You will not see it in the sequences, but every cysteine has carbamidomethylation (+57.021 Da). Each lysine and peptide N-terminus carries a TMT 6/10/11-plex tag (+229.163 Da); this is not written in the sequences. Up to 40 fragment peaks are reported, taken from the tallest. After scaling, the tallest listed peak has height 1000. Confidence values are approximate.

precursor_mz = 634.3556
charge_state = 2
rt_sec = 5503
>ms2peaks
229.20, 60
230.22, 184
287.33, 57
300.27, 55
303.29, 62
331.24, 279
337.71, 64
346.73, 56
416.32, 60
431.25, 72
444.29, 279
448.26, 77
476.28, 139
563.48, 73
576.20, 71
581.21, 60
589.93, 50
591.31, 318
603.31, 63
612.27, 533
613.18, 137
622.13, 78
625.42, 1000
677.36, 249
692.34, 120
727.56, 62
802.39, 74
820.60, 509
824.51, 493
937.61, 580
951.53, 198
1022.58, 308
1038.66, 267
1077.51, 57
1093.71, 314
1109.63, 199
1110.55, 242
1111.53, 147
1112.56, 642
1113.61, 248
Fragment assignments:
* 229.20 = y2-NH3
* 300.27 = y3-NH3
* 303.29 = a1
* 331.24 = b1
* 416.32 = a2
* 431.25 = y4-NH3
* 444.29 = b2
* 448.26 = y4
* 563.48 = a3
* 576.20 = y5
* 591.31 = b3
* 625.42 = parent-H2O^2+
* 677.36 = y6
* 692.34 = b4
* 802.39 = b5-H2O
* 820.60 = b5
* 824.51 = y7
* 937.61 = y8
* 951.53 = b6
* 1022.58 = b7
* 1093.71 = b8
Peptide call: TLFTQMAAR, 0.99
Modified residues: only the fixed ones
Monoisotopic mass: 1266.6957 Da
Error: +0.7 ppm
Share of listed intensity explained: 62%
Backbone bonds with an ion: 8 of 8
Source protein: ATP-dependent RNA helicase RhlE (PAPYR_6451, A0ABQ8UGM7)
Location: 1379-1387
Organism: Paratrimastix pyriformis
Residues whose order the peaks leave open: none

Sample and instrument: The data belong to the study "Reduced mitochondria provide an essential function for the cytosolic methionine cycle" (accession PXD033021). The sample originates from Paratrimastix pyriformis. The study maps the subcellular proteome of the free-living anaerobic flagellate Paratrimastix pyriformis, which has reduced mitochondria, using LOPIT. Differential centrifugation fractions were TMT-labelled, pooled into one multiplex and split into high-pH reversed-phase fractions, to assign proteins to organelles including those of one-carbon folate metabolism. Recorded for this sample: material: cells; tmt channels: differential centrifugation subcellular fractions (LOPIT). Digestion of the proteins employed trypsin. Instrument and fragmentation method: Orbitrap Fusion, CID. Fragments were measured at unit resolution, so match them within 0.5 m/z.